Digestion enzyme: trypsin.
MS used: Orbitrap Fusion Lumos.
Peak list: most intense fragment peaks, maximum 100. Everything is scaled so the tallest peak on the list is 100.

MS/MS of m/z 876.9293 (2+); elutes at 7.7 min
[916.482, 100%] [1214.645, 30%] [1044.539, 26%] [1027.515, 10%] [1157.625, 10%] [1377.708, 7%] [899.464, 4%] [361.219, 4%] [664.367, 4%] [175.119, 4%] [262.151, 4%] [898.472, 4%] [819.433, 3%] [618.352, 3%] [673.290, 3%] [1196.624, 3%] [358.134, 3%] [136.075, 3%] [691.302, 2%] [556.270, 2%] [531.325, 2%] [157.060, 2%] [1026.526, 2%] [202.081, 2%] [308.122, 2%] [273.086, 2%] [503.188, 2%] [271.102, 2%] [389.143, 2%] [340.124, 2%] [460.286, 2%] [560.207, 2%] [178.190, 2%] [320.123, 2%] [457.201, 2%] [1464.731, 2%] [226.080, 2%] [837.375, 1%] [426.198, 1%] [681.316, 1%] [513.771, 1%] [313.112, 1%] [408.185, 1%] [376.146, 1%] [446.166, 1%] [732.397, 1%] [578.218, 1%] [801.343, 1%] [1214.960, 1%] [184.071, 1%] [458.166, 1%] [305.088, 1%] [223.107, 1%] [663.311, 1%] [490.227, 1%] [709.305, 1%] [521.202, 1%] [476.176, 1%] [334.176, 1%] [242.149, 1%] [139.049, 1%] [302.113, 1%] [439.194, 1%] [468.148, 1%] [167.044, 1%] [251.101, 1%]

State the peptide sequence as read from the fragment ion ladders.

Precursor record: m/z 876.9293 | charge 2+ | neutral mass 1751.844 Da.

y ladder as read from the C-terminus, with water plus a proton (19.018) as the base:
y1 175.119: +156.101 = R
y2 262.151: +87.032 = S
y3 361.219: +99.068 = V
y4 460.286: +99.067 = V
y5 531.325: +71.039 = A
y6 618.352: +87.027 = S
y7 732.397: +114.045 = N
y8 819.433: +87.036 = S
y9 916.482: +97.049 = P
y10 1044.539: +128.057 = Q
y11 1157.625: +113.086 = L/I
y12 1214.645: +57.020 = G
y13 1377.708: +163.063 = Y
y14 1464.731: +87.023 = S
Step from the final y ion to the whole peptide (MH+): 288.12 = tentatively C(+57.02) + K, order unknown

From a start of one proton (1.007), the b ions read from the N-terminal end:
b 202.081: +201.074 = tentatively N + S, order unknown
b 376.146: +174.065 = a gap consistent with S + S
b 709.305: +333.159 = tentatively F + W, order unknown
b 837.375: +128.070 = Q

Given the precursor mass, the b ion at 202.081 and the y ion at 1464.731 break bonds that are 87.05 apart: S

Putting the steps together: [201.074 Da]SSYGLQPSNSAVVSR. This is not a full sequence. L stands for leucine or isoleucine, which have the same mass.

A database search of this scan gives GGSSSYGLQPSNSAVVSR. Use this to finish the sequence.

GGS weighs 201.075, for the gap of 201.074.
The whole peptide comes to 1751.844 Da, against 1751.844 measured.

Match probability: 0.99
Interpreted peaks: imm. Y (136.075); y1 (175.119); b3-H2O (184.071); b3 (202.081); internal-SY-CO (223.107); internal-LQ (242.149); internal-SY (251.101); y2 (262.151); b4-H2O (271.102); internal-SYG (308.122); internal-YGL (334.176); b5-H2O (358.134); y3 (361.219); b5 (376.146); internal-PSNSA (457.201); y4 (460.286); y10-H2O++ (513.771); b6-H2O (521.202); y5 (531.325); internal-PSNSAV (556.270); b7-H2O (578.218); y6 (618.352); a8 (681.316); b8-H2O (691.302); b8 (709.305); y7 (732.397); y8 (819.433); b9 (837.375); y9-H2O (898.472); y9-NH3 (899.464); y9 (916.482); y10-H2O (1026.526); y10-NH3 (1027.515); y10 (1044.539); y11 (1157.625); y12-H2O (1196.624); y12 (1214.645); y13 (1377.708); y14 (1464.731)